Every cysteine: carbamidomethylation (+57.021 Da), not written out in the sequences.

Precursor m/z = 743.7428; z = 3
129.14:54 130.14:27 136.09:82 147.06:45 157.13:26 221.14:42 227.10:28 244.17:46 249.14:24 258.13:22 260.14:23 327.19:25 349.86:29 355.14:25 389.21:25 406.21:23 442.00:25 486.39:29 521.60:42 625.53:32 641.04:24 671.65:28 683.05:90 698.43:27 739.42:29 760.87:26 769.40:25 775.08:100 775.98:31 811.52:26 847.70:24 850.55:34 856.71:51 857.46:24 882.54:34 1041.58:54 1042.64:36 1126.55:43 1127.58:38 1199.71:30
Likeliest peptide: IHGHPVGIIANNGVLFGESAVK (confidence 0.60) / something unlisted (confidence 0.40)
Measured neutral mass: 2228.207 Da
What each peak is: 129.14 (y1-18), 147.06 (y1), 349.86 (b7(2+)), 406.21 (b8(2+)), 641.04 (b13(2+)), 698.43 (b7), 811.52 (b8), 850.55 (y8)

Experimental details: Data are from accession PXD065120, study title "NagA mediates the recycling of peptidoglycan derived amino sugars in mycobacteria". Biological source: Mycolicibacterium smegmatis. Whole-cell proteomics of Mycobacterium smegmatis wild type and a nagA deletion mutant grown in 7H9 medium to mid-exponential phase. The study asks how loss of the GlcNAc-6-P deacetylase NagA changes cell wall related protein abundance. The sample: material: whole cells; medium: Middlebrook 7H9; time: mid-exponential phase (OD600 0.8); genotype: nagA deletion mutant. The proteins were cleaved with trypsin. Acquisition instrument: Orbitrap Fusion. Fragment m/z values are accurate only to about 0.5.